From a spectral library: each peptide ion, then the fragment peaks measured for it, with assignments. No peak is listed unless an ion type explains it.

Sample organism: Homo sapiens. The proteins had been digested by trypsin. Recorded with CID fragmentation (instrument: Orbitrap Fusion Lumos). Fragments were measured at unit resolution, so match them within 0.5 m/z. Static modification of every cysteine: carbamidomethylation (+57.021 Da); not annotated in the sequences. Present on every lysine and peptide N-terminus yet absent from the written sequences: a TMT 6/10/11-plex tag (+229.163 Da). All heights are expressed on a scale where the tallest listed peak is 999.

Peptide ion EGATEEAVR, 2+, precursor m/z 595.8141
peak 175.1 I=102 "y1"
peak 257.2 I=38 "y2-NH3"
peak 328.2 I=45 "y3-NH3"
peak 331.2 I=95 "a1"
peak 345.2 I=448 "y3"
peak 359.1 I=236 "b1"
peak 416.3 I=42 "b2"
peak 456.4 I=48 "y4-H2O"
peak 459.2 I=110 "a3"
peak 474.3 I=603 "y4"
peak 475.2 I=19 "y4 isotope"
peak 487.2 I=177 "b3"
peak 570.3 I=56 "b4-H2O"
peak 586.8 I=464 "precursor-H2O++"
peak 588.2 I=146 "b4"
peak 603.4 I=31 "y5"
peak 689.4 I=107 "a5"
peak 699.3 I=67 "b5-H2O"
peak 704.4 I=162 "y6"
peak 717.4 I=701 "b5"
peak 718.3 I=72 "b5 isotope"
peak 775.4 I=83 "y7"
peak 818.5 I=97 "a6"
peak 832.4 I=509 "y8"
peak 833.5 I=48 "y8 isotope"
peak 846.4 I=999 "b6"
peak 847.4 I=31 "b6 isotope"
peak 899.5 I=23 "b7-H2O"
peak 917.4 I=718 "b7"
peak 918.4 I=60 "b7 isotope"
peak 988.6 I=68 "a8"
peak 998.6 I=28 "b8-H2O"
peak 1016.6 I=563 "b8"
peak 1017.7 I=33 "b8 isotope"
Est. probability: 0.99